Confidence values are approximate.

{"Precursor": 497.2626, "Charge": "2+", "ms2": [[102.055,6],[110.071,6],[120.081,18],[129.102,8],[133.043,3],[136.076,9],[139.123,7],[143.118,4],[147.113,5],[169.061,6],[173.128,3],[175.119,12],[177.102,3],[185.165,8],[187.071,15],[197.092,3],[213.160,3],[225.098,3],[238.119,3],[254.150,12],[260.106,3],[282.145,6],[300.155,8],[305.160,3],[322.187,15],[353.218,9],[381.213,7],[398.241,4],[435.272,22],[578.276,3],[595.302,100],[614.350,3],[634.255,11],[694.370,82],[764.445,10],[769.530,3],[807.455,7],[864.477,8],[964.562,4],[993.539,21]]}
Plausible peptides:
#1 EGIVC[Carbamidomethyl]IFR, probability 0.99
Modified residues: carbamidomethylation on C5 | Formula: C44H72N12O12S | Precursor error: -0.7 ppm | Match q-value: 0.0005
Interpreted peaks: y1 +R = 175.119, y2 +F = 322.187, y3 +I = 435.272, y4 +C[Carbamidomethyl] = 595.302, y5 +V = 694.370, y6 +I = 807.455, y7 +G = 864.477, b2 +EG = 187.071, b3 +I = 300.155, y2-NH3 = 305.160, y4-NH3 = 578.276, b2-H2O = 169.061, b3-H2O = 282.145, b4-H2O = 381.213, a1 = 102.055, internal IV-CO = 185.165, internal IV = 213.160, internal VC[Carbamidomethyl] = 260.106, imm(F) = 120.081, imm(C(cam)) = 133.043

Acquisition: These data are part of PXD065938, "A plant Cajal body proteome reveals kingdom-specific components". The sample analysed here came from Nicotiana benthamiana. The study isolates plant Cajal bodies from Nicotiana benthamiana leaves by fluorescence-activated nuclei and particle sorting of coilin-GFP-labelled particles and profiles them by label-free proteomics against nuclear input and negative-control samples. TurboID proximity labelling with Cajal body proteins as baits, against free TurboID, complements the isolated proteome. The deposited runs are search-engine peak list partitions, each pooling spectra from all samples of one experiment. The sample: material: leaf nuclear fractions and isolated Cajal bodies; extract: fluorescence-activated sorted nuclei and particles, crosslink reversed; method: label-free, Orbitrap Exploris 480, top20 HCD; pooled peak list. Proteolytic enzyme: trypsin. Fragment m/z values are singly charged equivalents where a charge could be assigned, and as recorded otherwise.